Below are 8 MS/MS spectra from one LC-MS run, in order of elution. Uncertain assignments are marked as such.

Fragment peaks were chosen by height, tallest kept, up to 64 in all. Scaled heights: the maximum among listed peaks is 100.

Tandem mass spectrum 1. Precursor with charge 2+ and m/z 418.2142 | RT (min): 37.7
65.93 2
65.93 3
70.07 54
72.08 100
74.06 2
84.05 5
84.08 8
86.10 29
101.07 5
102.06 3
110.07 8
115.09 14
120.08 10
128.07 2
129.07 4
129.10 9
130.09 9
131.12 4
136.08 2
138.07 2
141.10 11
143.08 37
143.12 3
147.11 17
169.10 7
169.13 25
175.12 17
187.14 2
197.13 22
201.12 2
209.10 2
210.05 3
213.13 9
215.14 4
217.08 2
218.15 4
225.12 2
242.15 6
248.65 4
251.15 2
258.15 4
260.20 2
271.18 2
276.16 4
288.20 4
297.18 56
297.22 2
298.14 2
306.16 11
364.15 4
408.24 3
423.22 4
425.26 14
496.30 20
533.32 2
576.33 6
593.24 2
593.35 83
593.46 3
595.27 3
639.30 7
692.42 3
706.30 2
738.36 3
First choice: PVTDFEK - more likely than not, 70% or other - less likely, 30%
Annotation:
65.93 2 unassigned
65.93 3 unassigned
70.07 54 imm P
72.08 100 imm V
74.06 2 imm T
84.05 5 imm E-H2O
84.08 8 imm K-NH3
86.10 29 unassigned
101.07 5 unassigned
102.06 3 imm E
110.07 8 unassigned
115.09 14 unassigned
120.08 10 imm F
128.07 2 unassigned
129.07 4 unassigned
129.10 9 y1-H2O
130.09 9 y1-NH3
131.12 4 unassigned
136.08 2 unassigned
138.07 2 unassigned
141.10 11 unassigned
143.08 37 unassigned
143.12 3 unassigned
147.11 17 y1
169.10 7 unassigned
169.13 25 a2
175.12 17 unassigned
187.14 2 unassigned
197.13 22 b2
201.12 2 unassigned
209.10 2 unassigned
210.05 3 unassigned
213.13 9 unassigned
215.14 4 unassigned
217.08 2 unassigned
218.15 4 unassigned
225.12 2 unassigned
242.15 6 unassigned
248.65 4 unassigned
251.15 2 unassigned
258.15 4 y2-H2O
260.20 2 unassigned
271.18 2 unassigned
276.16 4 y2
288.20 4 unassigned
297.18 56 unassigned
297.22 2 unassigned
298.14 2 unassigned
306.16 11 unassigned
364.15 4 int. TDF
408.24 3 unassigned
423.22 4 y3
425.26 14 unassigned
496.30 20 unassigned
533.32 2 unassigned
576.33 6 unassigned
593.24 2 unassigned
593.35 83 unassigned
593.46 3 unassigned
595.27 3 unassigned
639.30 7 y5
692.42 3 unassigned
706.30 2 unassigned
738.36 3 y6

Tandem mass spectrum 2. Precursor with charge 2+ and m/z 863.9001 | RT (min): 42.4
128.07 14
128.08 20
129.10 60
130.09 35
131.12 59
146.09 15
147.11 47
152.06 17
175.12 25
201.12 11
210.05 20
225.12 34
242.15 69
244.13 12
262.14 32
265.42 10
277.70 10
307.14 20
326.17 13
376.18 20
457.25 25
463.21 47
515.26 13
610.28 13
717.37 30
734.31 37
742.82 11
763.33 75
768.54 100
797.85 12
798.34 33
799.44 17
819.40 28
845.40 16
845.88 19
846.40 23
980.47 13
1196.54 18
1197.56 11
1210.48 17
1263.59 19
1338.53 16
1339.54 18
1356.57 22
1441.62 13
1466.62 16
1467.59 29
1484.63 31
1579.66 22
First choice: LQQC(cam)SEDRVFSNDK with an M+1 precursor - almost certain, 99%
Annotation:
128.07 14 unassigned
128.08 20 unassigned
129.10 60 y1-H2O
130.09 35 y1-NH3
131.12 59 unassigned
146.09 15 unassigned
147.11 47 y1
152.06 17 unassigned
175.12 25 unassigned
201.12 11 unassigned
210.05 20 unassigned
225.12 34 b2-NH3
242.15 69 b2
244.13 12 y2-H2O
262.14 32 y2
265.42 10 unassigned
277.70 10 unassigned
307.14 20 unassigned
326.17 13 unassigned
376.18 20 y3
457.25 25 unassigned
463.21 47 y4
515.26 13 unassigned
610.28 13 y5
717.37 30 unassigned
734.31 37 y12-NH3++
742.82 11 y12++
763.33 75 unassigned
768.54 100 unassigned
797.85 12 y13-H2O++
798.34 33 y13-NH3++
799.44 17 unassigned
819.40 28 unassigned
845.40 16 unassigned
845.88 19 unassigned
846.40 23 unassigned
980.47 13 y8
1196.54 18 y10
1197.56 11 unassigned
1210.48 17 unassigned
1263.59 19 b10
1338.53 16 unassigned
1339.54 18 y11-NH3
1356.57 22 y11
1441.62 13 unassigned
1466.62 16 y12-H2O
1467.59 29 y12-NH3
1484.63 31 y12
1579.66 22 b13

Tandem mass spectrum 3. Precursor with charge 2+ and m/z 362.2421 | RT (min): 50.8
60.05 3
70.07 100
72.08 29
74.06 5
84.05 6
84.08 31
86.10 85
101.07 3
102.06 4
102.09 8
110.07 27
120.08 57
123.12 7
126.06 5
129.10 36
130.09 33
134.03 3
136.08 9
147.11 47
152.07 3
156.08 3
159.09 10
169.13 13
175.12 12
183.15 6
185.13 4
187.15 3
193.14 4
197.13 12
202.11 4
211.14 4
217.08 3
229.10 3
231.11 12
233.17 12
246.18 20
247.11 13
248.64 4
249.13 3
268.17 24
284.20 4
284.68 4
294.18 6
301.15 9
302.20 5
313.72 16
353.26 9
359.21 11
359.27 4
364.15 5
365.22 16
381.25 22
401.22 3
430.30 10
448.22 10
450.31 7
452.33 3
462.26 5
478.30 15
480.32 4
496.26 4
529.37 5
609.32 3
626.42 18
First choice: PPVALVK - almost certain, 99%
Annotation:
60.05 3 unassigned
70.07 100 imm P
72.08 29 imm V
74.06 5 unassigned
84.05 6 unassigned
84.08 31 imm K-NH3
86.10 85 imm L/I
101.07 3 unassigned
102.06 4 unassigned
102.09 8 unassigned
110.07 27 unassigned
120.08 57 unassigned
123.12 7 unassigned
126.06 5 unassigned
129.10 36 y1-H2O
130.09 33 y1-NH3
134.03 3 unassigned
136.08 9 unassigned
147.11 47 y1
152.07 3 unassigned
156.08 3 unassigned
159.09 10 unassigned
169.13 13 int. PV-CO
175.12 12 unassigned
183.15 6 unassigned
185.13 4 int. AL
187.15 3 unassigned
193.14 4 unassigned
197.13 12 int. PV
202.11 4 unassigned
211.14 4 unassigned
217.08 3 unassigned
229.10 3 unassigned
231.11 12 unassigned
233.17 12 unassigned
246.18 20 y2
247.11 13 unassigned
248.64 4 unassigned
249.13 3 unassigned
268.17 24 int. PVA
284.20 4 unassigned
284.68 4 unassigned
294.18 6 b3
301.15 9 unassigned
302.20 5 unassigned
313.72 16 y6++
353.26 9 unassigned
359.21 11 unassigned
359.27 4 y3
364.15 5 unassigned
365.22 16 b4
381.25 22 int. PVAL
401.22 3 unassigned
430.30 10 y4
448.22 10 unassigned
450.31 7 a5
452.33 3 unassigned
462.26 5 unassigned
478.30 15 b5
480.32 4 int. PVALV
496.26 4 unassigned
529.37 5 y5
609.32 3 unassigned
626.42 18 y6

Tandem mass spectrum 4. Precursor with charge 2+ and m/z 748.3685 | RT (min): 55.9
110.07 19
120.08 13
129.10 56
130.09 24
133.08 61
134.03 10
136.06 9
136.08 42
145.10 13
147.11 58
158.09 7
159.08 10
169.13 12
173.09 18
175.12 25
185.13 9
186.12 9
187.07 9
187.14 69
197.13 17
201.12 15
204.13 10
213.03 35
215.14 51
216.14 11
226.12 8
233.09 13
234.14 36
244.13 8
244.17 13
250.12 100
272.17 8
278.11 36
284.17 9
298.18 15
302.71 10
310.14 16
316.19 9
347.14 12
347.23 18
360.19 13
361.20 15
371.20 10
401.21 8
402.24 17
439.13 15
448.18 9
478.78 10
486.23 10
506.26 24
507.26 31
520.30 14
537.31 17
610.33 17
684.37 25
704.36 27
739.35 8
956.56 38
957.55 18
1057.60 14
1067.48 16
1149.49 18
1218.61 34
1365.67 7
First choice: N(deam)YC(cam)TPQRVELSK - about even, 60% or other - about even, 40%
Annotation:
110.07 19 unassigned
120.08 13 unassigned
129.10 56 y1-H2O
130.09 24 y1-NH3
133.08 61 unassigned
134.03 10 unassigned
136.06 9 unassigned
136.08 42 imm Y
145.10 13 unassigned
147.11 58 y1
158.09 7 unassigned
159.08 10 unassigned
169.13 12 unassigned
173.09 18 unassigned
175.12 25 unassigned
185.13 9 unassigned
186.12 9 unassigned
187.07 9 unassigned
187.14 69 unassigned
197.13 17 unassigned
201.12 15 unassigned
204.13 10 unassigned
213.03 35 unassigned
215.14 51 unassigned
216.14 11 y2-H2O
226.12 8 unassigned
233.09 13 unassigned
234.14 36 y2
244.13 8 unassigned
244.17 13 unassigned
250.12 100 unassigned
272.17 8 unassigned
278.11 36 unassigned
284.17 9 unassigned
298.18 15 unassigned
302.71 10 unassigned
310.14 16 unassigned
316.19 9 unassigned
347.14 12 unassigned
347.23 18 y3
360.19 13 unassigned
361.20 15 unassigned
371.20 10 unassigned
401.21 8 unassigned
402.24 17 unassigned
439.13 15 b3
448.18 9 unassigned
478.78 10 y8++
486.23 10 unassigned
506.26 24 unassigned
507.26 31 unassigned
520.30 14 y9-H2O++
537.31 17 unassigned
610.33 17 int. PQRVE
684.37 25 unassigned
704.36 27 unassigned
739.35 8 unassigned
956.56 38 y8
957.55 18 unassigned
1057.60 14 y9
1067.48 16 unassigned
1149.49 18 b9
1218.61 34 unassigned
1365.67 7 unassigned

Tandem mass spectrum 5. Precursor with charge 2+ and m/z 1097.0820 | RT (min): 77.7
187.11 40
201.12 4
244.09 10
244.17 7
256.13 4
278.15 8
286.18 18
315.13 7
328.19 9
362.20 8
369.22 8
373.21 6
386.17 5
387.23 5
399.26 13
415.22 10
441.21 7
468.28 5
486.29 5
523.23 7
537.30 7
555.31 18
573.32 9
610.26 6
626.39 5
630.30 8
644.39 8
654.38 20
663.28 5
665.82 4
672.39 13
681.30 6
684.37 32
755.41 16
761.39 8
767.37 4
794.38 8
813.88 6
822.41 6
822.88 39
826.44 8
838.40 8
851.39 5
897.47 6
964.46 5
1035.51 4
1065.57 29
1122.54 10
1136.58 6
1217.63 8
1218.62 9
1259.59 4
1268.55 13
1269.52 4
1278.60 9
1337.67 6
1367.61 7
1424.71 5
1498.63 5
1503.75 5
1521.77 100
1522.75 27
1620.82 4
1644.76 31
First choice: VK(cm)LSSVPSGGSAPAAAAPSGGAAPK - more likely than not, 75% or other - less likely, 25%
Annotation:
187.11 40 int. SV
201.12 4 int. LS
244.09 10 unassigned
244.17 7 y2
256.13 4 int. SAP
278.15 8 unassigned
286.18 18 b2
315.13 7 unassigned
328.19 9 unassigned
362.20 8 unassigned
369.22 8 y4-NH3
373.21 6 unassigned
386.17 5 int. PSGGS
387.23 5 int. K(cm)LS
399.26 13 b3
415.22 10 unassigned
441.21 7 int. PSGGAA
468.28 5 b4-H2O
486.29 5 b4
523.23 7 unassigned
537.30 7 unassigned
555.31 18 b5-H2O
573.32 9 b5
610.26 6 unassigned
626.39 5 unassigned
630.30 8 unassigned
644.39 8 a6
654.38 20 b6-H2O
663.28 5 unassigned
665.82 4 unassigned
672.39 13 b6
681.30 6 unassigned
684.37 32 y8
755.41 16 y9
761.39 8 y19++
767.37 4 unassigned
794.38 8 unassigned
813.88 6 unassigned
822.41 6 unassigned
822.88 39 unassigned
826.44 8 y10
838.40 8 unassigned
851.39 5 unassigned
897.47 6 y11
964.46 5 unassigned
1035.51 4 unassigned
1065.57 29 y13
1122.54 10 unassigned
1136.58 6 unassigned
1217.63 8 unassigned
1218.62 9 unassigned
1259.59 4 unassigned
1268.55 13 unassigned
1269.52 4 unassigned
1278.60 9 unassigned
1337.67 6 y17
1367.61 7 unassigned
1424.71 5 y18
1498.63 5 unassigned
1503.75 5 y19-H2O
1521.77 100 y19
1522.75 27 unassigned
1620.82 4 y20
1644.76 31 unassigned

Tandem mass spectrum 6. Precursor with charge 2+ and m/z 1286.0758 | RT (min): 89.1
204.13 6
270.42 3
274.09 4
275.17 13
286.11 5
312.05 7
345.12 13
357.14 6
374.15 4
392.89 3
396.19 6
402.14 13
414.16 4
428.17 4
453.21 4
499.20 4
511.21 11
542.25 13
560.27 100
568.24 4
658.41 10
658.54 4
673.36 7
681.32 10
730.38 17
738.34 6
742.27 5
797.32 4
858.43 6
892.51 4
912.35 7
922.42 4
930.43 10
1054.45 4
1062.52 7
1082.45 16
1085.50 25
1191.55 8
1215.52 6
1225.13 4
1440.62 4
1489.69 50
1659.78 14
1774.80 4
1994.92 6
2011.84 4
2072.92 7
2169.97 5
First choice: C(cam)P(ox)AGPP(ox)GQDGLP(ox)GQEGFQGLP(ox)GDAGK - more likely than not, 75% or other - less likely, 25%
Annotation:
204.13 6 y2
270.42 3 unassigned
274.09 4 b2
275.17 13 y3
286.11 5 int. P(ox)GD
312.05 7 unassigned
345.12 13 b3
357.14 6 int. P(ox)GDA
374.15 4 a4
392.89 3 unassigned
396.19 6 int. PP(ox)GQ
402.14 13 b4
414.16 4 int. P(ox)GQD
428.17 4 unassigned
453.21 4 unassigned
499.20 4 b5
511.21 11 int. PP(ox)GQD
542.25 13 y6-H2O
560.27 100 y6
568.24 4 int. PP(ox)GQDG
658.41 10 unassigned
658.54 4 unassigned
673.36 7 y7
681.32 10 unassigned
730.38 17 y8
738.34 6 unassigned
742.27 5 unassigned
797.32 4 b8
858.43 6 y9
892.51 4 unassigned
912.35 7 b9
922.42 4 unassigned
930.43 10 unassigned
1054.45 4 a11
1062.52 7 y11
1082.45 16 b11
1085.50 25 y22++
1191.55 8 y12
1215.52 6 unassigned
1225.13 4 unassigned
1440.62 4 unassigned
1489.69 50 y15
1659.78 14 y17
1774.80 4 y18
1994.92 6 unassigned
2011.84 4 b20
2072.92 7 y21
2169.97 5 y22

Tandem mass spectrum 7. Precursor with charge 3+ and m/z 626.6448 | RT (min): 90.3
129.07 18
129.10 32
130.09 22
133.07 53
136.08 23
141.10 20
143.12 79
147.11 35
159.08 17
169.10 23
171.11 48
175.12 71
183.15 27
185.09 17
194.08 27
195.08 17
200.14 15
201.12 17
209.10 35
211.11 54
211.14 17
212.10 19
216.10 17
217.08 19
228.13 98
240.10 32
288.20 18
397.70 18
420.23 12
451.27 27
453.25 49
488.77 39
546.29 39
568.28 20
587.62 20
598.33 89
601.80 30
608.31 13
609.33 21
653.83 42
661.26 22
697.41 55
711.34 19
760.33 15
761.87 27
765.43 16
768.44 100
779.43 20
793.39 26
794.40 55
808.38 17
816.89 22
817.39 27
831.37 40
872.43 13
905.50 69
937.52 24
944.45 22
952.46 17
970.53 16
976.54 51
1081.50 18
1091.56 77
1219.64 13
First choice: VQQTDSQN(deam)AHAVFYLR - almost certain, 99%
Annotation:
129.07 18 unassigned
129.10 32 unassigned
130.09 22 unassigned
133.07 53 unassigned
136.08 23 imm Y
141.10 20 unassigned
143.12 79 int. AV-CO
147.11 35 unassigned
159.08 17 unassigned
169.10 23 unassigned
171.11 48 int. AV
175.12 71 y1
183.15 27 unassigned
185.09 17 unassigned
194.08 27 unassigned
195.08 17 unassigned
200.14 15 a2
201.12 17 unassigned
209.10 35 int. AH
211.11 54 b2-NH3
211.14 17 unassigned
212.10 19 unassigned
216.10 17 int. SQ
217.08 19 int. TD
228.13 98 b2
240.10 32 unassigned
288.20 18 y2
397.70 18 unassigned
420.23 12 unassigned
451.27 27 y3
453.25 49 y7++
488.77 39 y8++
546.29 39 y9++
568.28 20 unassigned
587.62 20 unassigned
598.33 89 y4
601.80 30 y10-NH3++
608.31 13 unassigned
609.33 21 unassigned
653.83 42 y11++
661.26 22 unassigned
697.41 55 y5
711.34 19 y12++
760.33 15 unassigned
761.87 27 y13++
765.43 16 unassigned
768.44 100 y6
779.43 20 unassigned
793.39 26 unassigned
794.40 55 unassigned
808.38 17 unassigned
816.89 22 y14-H2O++
817.39 27 y14-NH3++
831.37 40 unassigned
872.43 13 unassigned
905.50 69 y7
937.52 24 unassigned
944.45 22 unassigned
952.46 17 unassigned
970.53 16 unassigned
976.54 51 y8
1081.50 18 unassigned
1091.56 77 y9
1219.64 13 unassigned

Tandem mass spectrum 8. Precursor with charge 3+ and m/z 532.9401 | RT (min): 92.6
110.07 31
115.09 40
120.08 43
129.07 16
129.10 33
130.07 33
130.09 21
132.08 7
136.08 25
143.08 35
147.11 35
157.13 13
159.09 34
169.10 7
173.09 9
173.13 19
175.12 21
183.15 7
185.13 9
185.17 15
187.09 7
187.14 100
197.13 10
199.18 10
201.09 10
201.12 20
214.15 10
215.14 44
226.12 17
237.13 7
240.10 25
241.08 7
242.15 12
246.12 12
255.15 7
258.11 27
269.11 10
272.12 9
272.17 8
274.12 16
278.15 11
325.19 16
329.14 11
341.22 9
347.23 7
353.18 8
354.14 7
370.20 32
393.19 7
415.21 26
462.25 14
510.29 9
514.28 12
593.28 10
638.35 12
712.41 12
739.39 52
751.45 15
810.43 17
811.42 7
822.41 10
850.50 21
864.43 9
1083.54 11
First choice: AAEQISWAPQVHMK with an M+1 precursor - almost certain, 99%
Annotation:
110.07 31 imm H
115.09 40 a2
120.08 43 unassigned
129.07 16 unassigned
129.10 33 y1-H2O
130.07 33 unassigned
130.09 21 y1-NH3
132.08 7 unassigned
136.08 25 unassigned
143.08 35 b2
147.11 35 y1
157.13 13 unassigned
159.09 34 imm W
169.10 7 unassigned
173.09 9 unassigned
173.13 19 unassigned
175.12 21 unassigned
183.15 7 unassigned
185.13 9 unassigned
185.17 15 unassigned
187.09 7 unassigned
187.14 100 unassigned
197.13 10 unassigned
199.18 10 unassigned
201.09 10 unassigned
201.12 20 unassigned
214.15 10 unassigned
215.14 44 unassigned
226.12 17 unassigned
237.13 7 unassigned
240.10 25 unassigned
241.08 7 unassigned
242.15 12 unassigned
246.12 12 unassigned
255.15 7 unassigned
258.11 27 unassigned
269.11 10 unassigned
272.12 9 b3
272.17 8 unassigned
274.12 16 unassigned
278.15 11 y2
325.19 16 int. PQV
329.14 11 int. AEQ
341.22 9 unassigned
347.23 7 unassigned
353.18 8 unassigned
354.14 7 unassigned
370.20 32 y6++
393.19 7 unassigned
415.21 26 y3
462.25 14 int. PQVH
510.29 9 unassigned
514.28 12 y4
593.28 10 int. PQVHM
638.35 12 unassigned
712.41 12 unassigned
739.39 52 y6
751.45 15 unassigned
810.43 17 y7
811.42 7 unassigned
822.41 10 unassigned
850.50 21 unassigned
864.43 9 unassigned
1083.54 11 y9

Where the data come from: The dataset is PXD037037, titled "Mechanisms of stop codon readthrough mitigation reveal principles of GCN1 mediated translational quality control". The study's record names Caenorhabditis elegans and Homo sapiens. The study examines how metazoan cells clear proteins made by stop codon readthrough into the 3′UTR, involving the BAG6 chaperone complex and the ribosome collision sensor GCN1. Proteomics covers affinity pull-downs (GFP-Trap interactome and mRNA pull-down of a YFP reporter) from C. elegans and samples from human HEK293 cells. Protease for the digest: trypsin. Instrument: Q Exactive HF (fragmentation by HCD).